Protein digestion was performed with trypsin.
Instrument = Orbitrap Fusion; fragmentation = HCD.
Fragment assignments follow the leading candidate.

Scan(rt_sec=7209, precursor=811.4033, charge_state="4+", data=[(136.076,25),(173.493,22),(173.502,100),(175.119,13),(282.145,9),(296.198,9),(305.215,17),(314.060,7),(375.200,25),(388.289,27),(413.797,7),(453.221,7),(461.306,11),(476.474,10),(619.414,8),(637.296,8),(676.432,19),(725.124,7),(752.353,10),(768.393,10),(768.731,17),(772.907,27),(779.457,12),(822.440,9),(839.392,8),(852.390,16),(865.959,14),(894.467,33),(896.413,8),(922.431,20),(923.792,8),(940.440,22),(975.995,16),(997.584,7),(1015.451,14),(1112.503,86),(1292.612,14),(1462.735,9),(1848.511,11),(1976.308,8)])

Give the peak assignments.
Imm-Y	136.076
y1	175.119
PPS internal	282.145
b3-H2O	296.198
tag ion	305.215
y3	375.200
SVK[+304.2071] internal	619.414
y5	637.296
GSVK[+304.2071] internal	676.432
b7	752.353
y18+++	768.393
y18+++ isotope	768.731
y10++	772.907
y11++	822.440
b8	839.392
y7	852.390
y12++	865.959
y13++	894.467
b9-H2O	922.431
b9	940.440
y14++	975.995
y8	1015.451
y9	1112.503
b13	1292.612

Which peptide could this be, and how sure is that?
* LSLEGDHSTPPSAYGSVK[+304.2071]PYTNFDAER	almost certain

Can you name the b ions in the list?
b7, b8, b9 and b13.

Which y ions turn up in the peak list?
y1, y3, y5, y7, y8, y9, y10, y11, y12, y13, y14 and y18.